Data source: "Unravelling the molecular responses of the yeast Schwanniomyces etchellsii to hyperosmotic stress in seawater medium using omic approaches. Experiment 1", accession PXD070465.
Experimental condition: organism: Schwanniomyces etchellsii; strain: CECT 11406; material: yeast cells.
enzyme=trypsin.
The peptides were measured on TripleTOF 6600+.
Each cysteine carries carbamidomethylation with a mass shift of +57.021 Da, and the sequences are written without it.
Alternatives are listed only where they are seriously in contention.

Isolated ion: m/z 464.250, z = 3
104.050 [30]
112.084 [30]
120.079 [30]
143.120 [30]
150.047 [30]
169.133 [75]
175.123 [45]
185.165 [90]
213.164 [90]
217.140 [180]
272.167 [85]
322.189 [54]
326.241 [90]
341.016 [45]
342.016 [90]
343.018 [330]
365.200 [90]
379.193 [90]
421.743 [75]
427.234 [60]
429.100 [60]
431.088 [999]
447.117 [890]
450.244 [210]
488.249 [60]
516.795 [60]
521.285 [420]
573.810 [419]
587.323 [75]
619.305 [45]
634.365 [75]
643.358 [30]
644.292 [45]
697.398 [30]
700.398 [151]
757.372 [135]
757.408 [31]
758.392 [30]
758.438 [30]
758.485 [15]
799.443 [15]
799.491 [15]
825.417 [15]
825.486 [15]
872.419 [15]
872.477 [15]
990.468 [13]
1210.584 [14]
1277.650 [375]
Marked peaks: 322.19 = y2 +FR, 450.24 = y3 +Q, 521.29 = y4 +A, 634.37 = y5 +L, 516.80 = y8++ +RNQ, 573.81 = y9++ +N, 1277.65 = y10 +M, 757.37 = b6, 379.19 = b6++, 217.14 = a2, 120.08 = Imm-F
Match: LMNRNQLAQFR 0.99
Modified residues: none | Theoretical neutral mass: 1389.7299 Da | Matched intensity: 34% | Bond coverage: 7 of 10 | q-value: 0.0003 | Precursor neutral mass: 1389.728 Da